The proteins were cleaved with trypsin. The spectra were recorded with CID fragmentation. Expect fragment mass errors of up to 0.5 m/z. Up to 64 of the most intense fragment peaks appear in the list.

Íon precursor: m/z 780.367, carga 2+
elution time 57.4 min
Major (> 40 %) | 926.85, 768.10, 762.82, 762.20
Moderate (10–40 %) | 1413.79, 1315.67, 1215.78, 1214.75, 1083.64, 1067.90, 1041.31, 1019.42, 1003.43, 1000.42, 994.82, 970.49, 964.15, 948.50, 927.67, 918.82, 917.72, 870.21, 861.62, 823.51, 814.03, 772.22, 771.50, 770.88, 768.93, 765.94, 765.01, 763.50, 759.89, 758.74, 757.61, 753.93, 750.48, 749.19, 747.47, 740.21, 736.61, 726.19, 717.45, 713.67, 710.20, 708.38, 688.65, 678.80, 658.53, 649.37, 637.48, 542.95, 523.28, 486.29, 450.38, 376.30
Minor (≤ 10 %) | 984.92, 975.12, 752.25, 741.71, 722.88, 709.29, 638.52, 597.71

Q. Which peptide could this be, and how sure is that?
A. LMTMLM(+15.99)DANFTQK, very strong, 98%

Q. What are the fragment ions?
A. 770.88 -> precursor-H2O++ | 658.53 -> y11++ | 970.49 -> y8 | 1083.64 -> y9 | 376.30 -> y3 | 1315.67 -> y11 | 523.28 -> y4 | 823.51 -> y7 | 637.48 -> y5 | 708.38 -> y6 | 1413.79 -> b12 | 1214.75 -> y10 | 1019.42 -> b9-H2O | 1215.78 -> y10 iso1

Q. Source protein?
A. PTS system, fructose-specific IIC component (SAMN02745229_00588, A0A1M5TQ28, Butyrivibrio fibrisolvens), residues 120 to 132.

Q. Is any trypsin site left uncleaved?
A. Missed sites: 0.

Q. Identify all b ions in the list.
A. b12.